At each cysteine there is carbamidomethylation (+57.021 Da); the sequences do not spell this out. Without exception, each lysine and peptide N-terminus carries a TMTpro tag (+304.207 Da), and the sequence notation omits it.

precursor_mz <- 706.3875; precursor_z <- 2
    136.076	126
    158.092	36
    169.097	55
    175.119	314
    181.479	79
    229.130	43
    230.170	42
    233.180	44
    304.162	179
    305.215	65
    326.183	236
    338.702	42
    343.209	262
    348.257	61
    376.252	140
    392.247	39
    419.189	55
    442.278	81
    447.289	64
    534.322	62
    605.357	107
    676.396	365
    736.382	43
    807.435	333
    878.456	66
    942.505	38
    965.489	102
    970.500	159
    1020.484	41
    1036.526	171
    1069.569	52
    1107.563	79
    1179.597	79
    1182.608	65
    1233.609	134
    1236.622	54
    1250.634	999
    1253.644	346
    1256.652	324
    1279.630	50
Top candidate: AASAAMYVPAR
Probability: 99%
Mods: only the fixed ones
Precursor error: -0.7 ppm
Bonds covered: 9 of 10
Precursor neutral mass: 1410.760 Da
Residues whose order the peaks leave open: P9-A10
Ion assignments: 136.08 Y immonium | 158.09 y_1-NH3+ | 169.10 int PA | 175.12 y_1+ | 229.13 y_2-NH3+ | 305.22 tag ion | 326.18 y_3-NH3+ | 343.21 y_3+ | 348.26 a_1+ | 376.25 b_1+ | 442.28 y_4+ | 447.29 b_2+ | 534.32 b_3+ | 605.36 b_4+ | 676.40 b_5+ | 736.38 y_6+ | 807.44 b_6+ | 878.46 y_8+ | 942.51 a_7+ | 965.49 y_9+ | 970.50 b_7+ | 1036.53 y_10+ | 1069.57 b_8+

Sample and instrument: Species listed for the study: Homo sapiens and Mus musculus. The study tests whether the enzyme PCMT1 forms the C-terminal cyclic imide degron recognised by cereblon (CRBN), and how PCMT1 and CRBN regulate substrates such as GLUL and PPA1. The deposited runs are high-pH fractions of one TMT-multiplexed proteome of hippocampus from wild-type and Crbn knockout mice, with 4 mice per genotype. Recorded for this sample: run type: fraction series; material: hippocampus; tmt channels: wild type and Crbn knockout mice (4 each); fraction: 14. For digestion, trypsin was used. Mass spectrometer: Orbitrap Eclipse. Fragmentation method: HCD.